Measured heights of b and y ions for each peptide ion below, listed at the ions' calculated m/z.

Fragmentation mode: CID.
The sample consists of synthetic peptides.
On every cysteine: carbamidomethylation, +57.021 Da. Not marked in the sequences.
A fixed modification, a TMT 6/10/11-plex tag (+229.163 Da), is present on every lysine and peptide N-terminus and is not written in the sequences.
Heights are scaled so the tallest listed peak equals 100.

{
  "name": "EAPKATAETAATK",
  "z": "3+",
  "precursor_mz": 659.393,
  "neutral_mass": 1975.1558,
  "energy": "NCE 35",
  "msms": [[274.684, 1, "y3(2+)"], [359.213, 29, "b1"], [376.276, 47, "y1"], [425.248, 4, "y6(2+)"], [430.250, 19, "b2"], [442.784, 14, "b4(2+)"], [460.766, 4, "y7(2+)"], [477.323, 31, "y2"], [478.302, 23, "b5(2+)"], [511.290, 4, "y8(2+)"], [527.303, 4, "b3"], [528.826, 40, "b6(2+)"], [546.809, 13, "y9(2+)"], [548.361, 46, "y3"], [564.345, 46, "b7(2+)"], [619.398, 60, "y4"], [628.866, 100, "b8(2+)"], [679.390, 59, "b9(2+)"], [714.909, 63, "b10(2+)"], [720.445, 47, "y5"], [725.438, 1, "y10(2+)"], [750.427, 51, "b11(2+)"], [773.964, 44, "y11(2+)"], [800.951, 21, "b12(2+)"], [809.482, 55, "y12(2+)"], [849.488, 19, "y6"], [884.561, 4, "b4"], [920.525, 14, "y7"], [955.598, 5, "b5"], [1021.573, 8, "y8"], [1056.645, 1, "b6"], [1092.610, 5, "y9"], [1127.682, 1, "b7"], [1256.725, 1, "b8"], [1357.773, 1, "b9"]]
}

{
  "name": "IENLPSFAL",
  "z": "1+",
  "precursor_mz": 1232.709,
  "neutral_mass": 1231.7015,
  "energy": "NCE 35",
  "msms": [[472.297, 16, "b2"], [534.292, 4, "y5"], [586.340, 50, "b3"], [647.376, 1, "y6"], [699.424, 100, "b4"], [796.477, 5, "b5"], [883.509, 12, "b6"], [1030.577, 42, "b7"], [1101.614, 65, "b8"]]
}

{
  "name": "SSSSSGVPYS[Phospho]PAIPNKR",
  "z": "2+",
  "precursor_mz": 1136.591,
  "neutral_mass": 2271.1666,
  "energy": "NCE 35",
  "msms": [[491.266, 2, "b3"], [532.377, 2, "y2"], [578.298, 2, "b4"], [646.420, 2, "y3"], [665.330, 3, "b5"], [677.858, 1, "y9(2+)"], [722.352, 10, "b6"], [726.384, 9, "y10(2+)"], [743.473, 100, "y4"], [804.429, 3, "y12(2+)"], [821.420, 53, "b7"], [847.945, 2, "y13(2+)"], [856.557, 7, "y5"], [891.461, 4, "y14(2+)"], [918.473, 4, "b8"], [927.594, 3, "y6"], [934.977, 2, "y15(2+)"], [978.493, 4, "y16(2+)"], [1024.646, 71, "y7"], [1049.535, 5, "b16(2+)"], [1081.536, 6, "b9"], [1191.645, 2, "y8"], [1354.708, 12, "y9"], [1416.625, 6, "b12"], [1451.761, 18, "y10"], [1529.709, 43, "b13"], [1607.851, 1, "y12"]]
}

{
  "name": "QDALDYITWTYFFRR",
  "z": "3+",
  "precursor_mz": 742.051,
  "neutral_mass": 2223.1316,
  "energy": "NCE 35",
  "msms": [[313.182, 1, "y4(2+)"], [331.220, 2, "y2"], [358.229, 6, "b1"], [394.714, 2, "y5(2+)"], [445.238, 2, "y6(2+)"], [473.256, 20, "b2"], [478.288, 2, "y3"], [538.277, 6, "y7(2+)"], [544.293, 9, "b3"], [588.801, 9, "y8(2+)"], [625.357, 2, "y4"], [645.343, 5, "y9(2+)"], [657.377, 10, "b4"], [726.875, 100, "y10(2+)"], [772.404, 66, "b5"], [784.388, 5, "y11(2+)"], [788.420, 6, "y5"], [840.930, 3, "y12(2+)"], [876.449, 43, "y13(2+)"], [889.468, 5, "y6"], [933.962, 13, "y14(2+)"], [935.467, 30, "b6"], [1025.517, 35, "b14(2+)"], [1048.551, 13, "b7"], [1075.547, 3, "y7"], [1149.599, 6, "b8"], [1176.595, 3, "y8"], [1289.679, 1, "y9"], [1452.742, 1, "y10"]]
}

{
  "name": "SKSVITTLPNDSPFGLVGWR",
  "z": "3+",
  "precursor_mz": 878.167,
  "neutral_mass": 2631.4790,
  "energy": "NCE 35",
  "msms": [[344.200, 1, "y6(2+)"], [361.198, 2, "y2"], [381.250, 6, "b3(2+)"], [417.735, 4, "y7(2+)"], [418.220, 12, "y3"], [430.784, 21, "b4(2+)"], [466.261, 2, "y8(2+)"], [487.326, 27, "b5(2+)"], [509.777, 2, "y9(2+)"], [517.288, 11, "y4"], [537.850, 32, "b6(2+)"], [567.291, 4, "y10(2+)"], [588.374, 100, "b7(2+)"], [624.312, 4, "y11(2+)"], [630.372, 18, "y5"], [644.916, 60, "b8(2+)"], [672.838, 43, "y12(2+)"], [674.460, 11, "b2"], [687.394, 12, "y6"], [693.442, 6, "b9(2+)"], [729.380, 11, "y13(2+)"], [750.464, 6, "b10(2+)"], [761.492, 5, "b3"], [779.904, 7, "y14(2+)"], [807.977, 63, "b11(2+)"], [830.428, 7, "y15(2+)"], [834.462, 17, "y7"], [851.493, 43, "b12(2+)"], [860.561, 39, "b4"], [900.019, 5, "b13(2+)"], [931.515, 29, "y8"], [936.504, 1, "y17(2+)"], [973.645, 17, "b5"], [980.020, 2, "y18(2+)"], [1002.064, 9, "b15(2+)"], [1018.547, 44, "y9"], [1058.606, 13, "b16(2+)"], [1074.692, 9, "b6"], [1108.141, 17, "b17(2+)"], [1133.574, 13, "y10"], [1136.651, 9, "b18(2+)"], [1158.649, 5, "y19(2+)"], [1175.740, 11, "b7"], [1229.691, 17, "b19(2+)"], [1247.617, 10, "y11"], [1288.824, 26, "b8"], [1344.670, 98, "y12"], [1385.877, 1, "b9"], [1457.754, 6, "y13"], [1558.801, 5, "y14"], [1659.849, 2, "y15"]]
}

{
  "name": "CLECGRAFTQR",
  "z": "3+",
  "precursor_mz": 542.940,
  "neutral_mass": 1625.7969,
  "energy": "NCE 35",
  "msms": [[175.119, 10, "y1"], [303.178, 4, "y2"], [390.201, 11, "b1"], [404.225, 10, "y3"], [418.230, 6, "y7(2+)"], [498.246, 100, "y8(2+)"], [503.285, 44, "b2"], [551.294, 13, "y4"], [562.767, 3, "y9(2+)"], [612.297, 22, "b8(2+)"], [619.309, 13, "y10(2+)"], [622.331, 27, "y5"], [632.328, 57, "b3"], [662.821, 18, "b9(2+)"], [726.850, 78, "b10(2+)"], [792.358, 7, "b4"], [849.380, 3, "b5"]]
}

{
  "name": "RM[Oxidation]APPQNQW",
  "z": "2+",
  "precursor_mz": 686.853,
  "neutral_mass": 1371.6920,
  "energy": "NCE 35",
  "msms": [[520.779, 17, "b7(2+)"], [584.808, 67, "b8(2+)"], [604.344, 50, "b3"], [769.363, 100, "y6"]]
}

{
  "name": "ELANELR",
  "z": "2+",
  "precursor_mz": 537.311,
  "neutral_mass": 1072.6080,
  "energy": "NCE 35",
  "msms": [[175.119, 15, "y1"], [288.203, 1, "y2"], [358.208, 2, "y6(2+)"], [359.213, 74, "b1"], [472.297, 16, "b2"], [602.326, 12, "y5"], [715.410, 100, "y6"], [786.419, 27, "b5"], [899.504, 21, "b6"]]
}

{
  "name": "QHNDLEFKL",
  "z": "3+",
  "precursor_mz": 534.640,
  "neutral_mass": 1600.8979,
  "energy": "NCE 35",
  "msms": [[248.147, 2, "b2(2+)"], [305.169, 8, "b3(2+)"], [358.229, 2, "b1"], [362.682, 67, "b4(2+)"], [419.224, 33, "b5(2+)"], [483.746, 100, "b6(2+)"], [489.360, 27, "y2"], [495.288, 8, "b2"], [497.295, 4, "y6(2+)"], [557.280, 14, "b7(2+)"], [636.428, 49, "y3"], [724.358, 8, "b4"], [765.471, 29, "y4"], [837.442, 2, "b5"], [878.555, 6, "y5"]]
}

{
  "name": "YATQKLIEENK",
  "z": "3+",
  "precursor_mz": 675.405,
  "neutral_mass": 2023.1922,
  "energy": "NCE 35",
  "msms": [[376.276, 11, "y1"], [393.234, 16, "b1"], [464.271, 11, "b2"], [490.319, 29, "y2"], [525.821, 66, "b5(2+)"], [565.318, 8, "b3"], [582.363, 100, "b6(2+)"], [619.361, 39, "y3"], [638.905, 79, "b7(2+)"], [693.377, 8, "b4"], [703.426, 65, "b8(2+)"], [730.448, 18, "y8(2+)"], [748.404, 65, "y4"], [767.948, 44, "b9(2+)"], [780.972, 26, "y9(2+)"], [816.490, 65, "y10(2+)"], [824.969, 35, "b10(2+)"], [861.488, 34, "y5"], [974.572, 19, "y6"], [1050.635, 3, "b5"], [1163.719, 2, "b6"], [1276.803, 3, "b7"], [1405.846, 2, "b8"], [1534.888, 2, "b9"]]
}